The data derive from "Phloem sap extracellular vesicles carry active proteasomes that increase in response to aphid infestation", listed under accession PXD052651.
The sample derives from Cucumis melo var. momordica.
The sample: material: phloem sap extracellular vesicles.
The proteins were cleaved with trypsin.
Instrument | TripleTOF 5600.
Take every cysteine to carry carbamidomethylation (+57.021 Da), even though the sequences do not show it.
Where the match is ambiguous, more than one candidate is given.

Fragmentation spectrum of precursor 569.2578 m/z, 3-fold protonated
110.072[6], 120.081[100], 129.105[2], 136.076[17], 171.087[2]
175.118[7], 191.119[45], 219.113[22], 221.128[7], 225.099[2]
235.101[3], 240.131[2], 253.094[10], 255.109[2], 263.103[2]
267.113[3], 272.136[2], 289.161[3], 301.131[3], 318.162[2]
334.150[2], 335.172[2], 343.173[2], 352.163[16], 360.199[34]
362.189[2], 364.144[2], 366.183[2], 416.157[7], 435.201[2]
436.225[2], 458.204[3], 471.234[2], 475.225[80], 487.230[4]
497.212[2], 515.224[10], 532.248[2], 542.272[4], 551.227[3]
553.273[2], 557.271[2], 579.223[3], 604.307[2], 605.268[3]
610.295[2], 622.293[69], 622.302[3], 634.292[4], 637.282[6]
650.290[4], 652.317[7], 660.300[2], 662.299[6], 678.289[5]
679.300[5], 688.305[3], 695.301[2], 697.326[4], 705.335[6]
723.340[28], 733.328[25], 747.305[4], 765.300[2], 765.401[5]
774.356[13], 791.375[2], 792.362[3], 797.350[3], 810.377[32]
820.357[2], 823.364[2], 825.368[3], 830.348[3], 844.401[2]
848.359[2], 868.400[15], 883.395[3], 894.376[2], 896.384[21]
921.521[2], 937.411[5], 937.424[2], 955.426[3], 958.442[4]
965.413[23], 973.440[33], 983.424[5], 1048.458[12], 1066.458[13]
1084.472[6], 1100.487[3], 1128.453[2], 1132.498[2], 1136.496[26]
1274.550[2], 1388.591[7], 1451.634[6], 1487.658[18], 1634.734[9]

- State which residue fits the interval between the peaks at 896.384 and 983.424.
  Gap of 87.040 observed, consistent with residue mass 87.032 for serine (S).

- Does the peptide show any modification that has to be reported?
  Modifications to report: none.

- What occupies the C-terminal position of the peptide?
  R, that is, arginine.

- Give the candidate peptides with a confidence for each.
  AFVDHYYSTFDANR, 0.99

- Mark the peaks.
  F immonium: 120.081
y4: 475.225
y5: 622.293
a2: 191.119
y3: 360.199
y8: 973.440
y7: 810.377
y6: 723.340
y9: 1136.496
b6: 733.328
b8-H2O: 965.413
b2: 219.113
b7: 896.384
y12: 1487.658
Y immonium: 136.076
internal-VDH: 352.163
a7: 868.400
b9-H2O: 1066.458
internal-VDHY: 515.224
internal-DH: 253.094
y13: 1634.734
y11: 1388.591
internal-DHY: 416.157
y1: 175.118
H immonium: 110.072
y10^2: 637.282
y6-H2O: 705.335
b9: 1084.472
b8: 983.424
internal-HY: 301.131
y4-NH3: 458.204
y7-H2O: 792.362
y2: 289.161
y8-H2O: 955.426
internal-HYYS: 551.227
internal-DHYY: 579.223
y5-NH3: 605.268
internal-FD: 263.103
y2-NH3: 272.136
internal-DH-CO: 225.099
y3-NH3: 343.173

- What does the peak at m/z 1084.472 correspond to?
  m/z 1084.472 corresponds to b9, i.e. the first 9 residues (AFVDHYYST), charge 1+.